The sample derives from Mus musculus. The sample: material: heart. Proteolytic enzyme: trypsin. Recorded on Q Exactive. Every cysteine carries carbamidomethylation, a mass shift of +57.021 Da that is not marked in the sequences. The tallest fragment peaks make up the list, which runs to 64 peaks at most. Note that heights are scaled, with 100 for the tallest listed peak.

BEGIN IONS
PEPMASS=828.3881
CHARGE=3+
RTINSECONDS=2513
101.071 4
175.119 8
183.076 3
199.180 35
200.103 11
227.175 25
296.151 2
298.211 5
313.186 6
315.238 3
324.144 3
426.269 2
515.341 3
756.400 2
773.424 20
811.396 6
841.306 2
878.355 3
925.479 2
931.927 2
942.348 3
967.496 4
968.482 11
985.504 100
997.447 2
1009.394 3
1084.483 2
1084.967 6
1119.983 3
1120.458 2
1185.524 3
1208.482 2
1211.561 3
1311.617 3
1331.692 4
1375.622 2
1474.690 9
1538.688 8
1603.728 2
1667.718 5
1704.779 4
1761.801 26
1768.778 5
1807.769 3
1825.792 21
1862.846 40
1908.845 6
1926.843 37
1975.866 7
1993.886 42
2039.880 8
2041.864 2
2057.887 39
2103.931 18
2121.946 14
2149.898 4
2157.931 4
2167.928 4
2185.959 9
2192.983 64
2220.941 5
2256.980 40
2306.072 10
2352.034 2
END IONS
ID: ILAQMTGTEYM(+15.99)QDPDEEALRR
Match probability: 99%
Modifications: oxidation on M11; Mass error: -1.8 ppm; Explained intensity: 88%; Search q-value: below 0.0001; Protein: LIM domain-binding protein 3 (Ldb3, Q9JKS4); Protein positions: 274-294; Species: Mus musculus; Order not fixed by the main ion series: M11-D13, P14-D15, A18-R20
Fragment matches:
  101.071 immonium Q
  175.119 y1
  199.180 a2
  200.103 int(AQ)
  227.175 b2
  298.211 b3
  313.186 int(LAQ)
  426.269 b4
  515.341 y4
  756.400 y6-NH3
  773.424 y6
  967.496 y8-H2O
  968.482 y8-NH3
  985.504 y8
  1084.967 y18-NH3++
  1119.983 y19-H2O++
  1211.561 y10-NH3
  1311.617 y11-CH4SO
  1375.622 y11
  1474.690 y12-CH4SO
  1538.688 y12
  1603.728 y13-CH4SO
  1667.718 y13
  1704.779 y14-CH4SO
  1761.801 y15-CH4SO
  1768.778 y14
  1825.792 y15
  1862.846 y16-CH4SO
  1908.845 y16-H2O
  1926.843 y16
  1975.866 b18-CH4SO
  1993.886 y17-CH4SO
  2057.887 y17
  2121.946 y18-CH4SO
  2167.928 y18-H2O
  2185.959 y18
  2192.983 y19-CH4SO
  2256.980 y19
  2306.072 y20-CH4SO
  2352.034 y20-H2O